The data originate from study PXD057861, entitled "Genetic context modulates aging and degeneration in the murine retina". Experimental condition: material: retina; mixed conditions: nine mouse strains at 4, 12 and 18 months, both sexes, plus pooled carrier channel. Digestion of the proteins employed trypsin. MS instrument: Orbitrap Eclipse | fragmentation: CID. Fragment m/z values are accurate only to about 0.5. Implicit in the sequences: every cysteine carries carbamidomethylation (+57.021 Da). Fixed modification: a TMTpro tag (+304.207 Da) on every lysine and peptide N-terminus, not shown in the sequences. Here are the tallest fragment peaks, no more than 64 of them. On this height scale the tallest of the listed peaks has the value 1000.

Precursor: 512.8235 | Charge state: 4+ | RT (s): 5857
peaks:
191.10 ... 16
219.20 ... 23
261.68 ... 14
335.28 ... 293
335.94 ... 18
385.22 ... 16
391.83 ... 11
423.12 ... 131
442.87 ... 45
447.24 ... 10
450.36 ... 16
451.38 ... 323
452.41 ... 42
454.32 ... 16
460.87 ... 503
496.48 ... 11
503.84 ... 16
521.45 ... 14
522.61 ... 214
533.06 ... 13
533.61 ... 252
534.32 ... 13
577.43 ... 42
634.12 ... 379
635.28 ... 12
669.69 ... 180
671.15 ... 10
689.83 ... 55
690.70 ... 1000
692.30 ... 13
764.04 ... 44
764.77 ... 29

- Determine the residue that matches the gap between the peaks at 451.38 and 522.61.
  Between the peaks lies a gap of 71.23, matching alanine (A), for which the residue mass is 71.04.

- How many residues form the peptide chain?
  10 residues long.

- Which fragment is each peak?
  451.38 y1+ +K | 522.61 y2+ +A | 669.69 y3+ +F | 335.28 y3++ | 442.87 b2++ +FK | 577.43 b5++ +PGD | 634.12 b6++ +L | 690.70 b7++ +I | 764.04 b8++ +F

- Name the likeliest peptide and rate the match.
  #1 FKPGDLIFAK: firm

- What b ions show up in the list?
  b2, b5, b6, b7 and b8.

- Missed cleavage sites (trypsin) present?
  No, none.

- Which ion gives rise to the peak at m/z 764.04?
  The m/z 764.04 peak is b8++, meaning the first 8 residues (FKPGDLIF), charge 2+.

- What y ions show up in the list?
  y1, y2 and y3.